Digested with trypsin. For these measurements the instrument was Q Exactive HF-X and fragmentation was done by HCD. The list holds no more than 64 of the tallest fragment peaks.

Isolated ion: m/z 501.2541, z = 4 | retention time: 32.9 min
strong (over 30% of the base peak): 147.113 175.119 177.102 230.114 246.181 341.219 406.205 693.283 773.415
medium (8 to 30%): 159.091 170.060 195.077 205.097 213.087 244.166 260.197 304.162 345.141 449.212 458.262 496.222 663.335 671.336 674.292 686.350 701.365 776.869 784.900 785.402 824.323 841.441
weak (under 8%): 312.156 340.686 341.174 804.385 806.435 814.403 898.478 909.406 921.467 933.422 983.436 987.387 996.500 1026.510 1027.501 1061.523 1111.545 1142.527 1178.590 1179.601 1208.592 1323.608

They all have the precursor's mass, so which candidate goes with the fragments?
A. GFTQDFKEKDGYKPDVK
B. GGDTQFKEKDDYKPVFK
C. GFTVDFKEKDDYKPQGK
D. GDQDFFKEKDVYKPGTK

A
In terms of matched b and y ions, the counts are 7 for A, 1 for B, 2 for C and 1 for D.

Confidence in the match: 0.99
Ion assignments:
mz,ion
147.11,y1
177.10,a2
205.10,b2
246.18,y2
312.16,PDV internal
345.14,TQD internal
458.26,y4
784.90,y13^2
785.40,y13^2 M+1
806.44,y7
921.47,y8
Apparently also in the isolation window: RYEEDMYWRR (3+), giving y1 175.12, b3 449.21, b5 693.28, b6 824.32, b7 987.39